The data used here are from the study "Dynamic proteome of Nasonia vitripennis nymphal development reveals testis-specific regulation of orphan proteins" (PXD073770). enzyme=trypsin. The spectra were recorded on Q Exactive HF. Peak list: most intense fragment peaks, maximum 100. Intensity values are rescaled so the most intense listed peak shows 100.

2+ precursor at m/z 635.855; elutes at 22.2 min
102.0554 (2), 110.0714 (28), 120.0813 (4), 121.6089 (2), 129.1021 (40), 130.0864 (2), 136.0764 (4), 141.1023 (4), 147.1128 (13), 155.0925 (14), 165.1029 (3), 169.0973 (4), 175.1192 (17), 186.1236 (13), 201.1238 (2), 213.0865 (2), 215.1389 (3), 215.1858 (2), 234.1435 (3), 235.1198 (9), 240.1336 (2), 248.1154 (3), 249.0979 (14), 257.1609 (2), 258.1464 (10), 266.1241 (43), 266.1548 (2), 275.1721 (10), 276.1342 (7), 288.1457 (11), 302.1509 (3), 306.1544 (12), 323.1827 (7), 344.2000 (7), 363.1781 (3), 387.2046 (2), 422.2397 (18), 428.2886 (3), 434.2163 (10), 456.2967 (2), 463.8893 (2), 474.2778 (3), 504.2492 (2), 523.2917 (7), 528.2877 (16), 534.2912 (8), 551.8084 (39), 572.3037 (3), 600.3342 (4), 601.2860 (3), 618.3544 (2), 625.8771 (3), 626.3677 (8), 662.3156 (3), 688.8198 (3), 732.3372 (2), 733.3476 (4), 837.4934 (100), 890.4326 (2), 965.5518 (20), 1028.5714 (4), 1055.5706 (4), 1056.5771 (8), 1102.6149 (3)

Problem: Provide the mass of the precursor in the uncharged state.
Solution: From (m/z − 1.00728) × 2 we get 1269.695 Da.

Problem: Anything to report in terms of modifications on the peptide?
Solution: No reportable modification.

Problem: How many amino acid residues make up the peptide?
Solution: Its length is 12 residues.

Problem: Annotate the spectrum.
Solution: 175.1192: y1 +R; 456.2967: y4 +APL; 837.4934: y8; 965.5518: y9 +Q; 1102.6149: y10 +H; 551.8084: y10++; 600.3342: y11++ +P; 169.0973: b2 +AP; 306.1544: b3 +H; 434.2163: b4 +Q; 288.1457: b3-H2O; 141.1023: a2; 235.1198: PH internal; 240.1336: AAP internal; 266.1241: HQ internal; 363.1781: PHQ internal; 110.0714: imm H

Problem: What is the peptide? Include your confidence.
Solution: APHQPVNAAPLR
Posterior probability: 99%
Not ruled out: -

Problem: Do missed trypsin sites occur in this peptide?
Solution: None.

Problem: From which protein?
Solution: Metastasis-associated protein MTA3 (A0A7M7H3X0), residues 688 to 699 (other genes whose proteins hold it: 1).

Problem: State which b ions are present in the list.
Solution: b2, b3 and b4.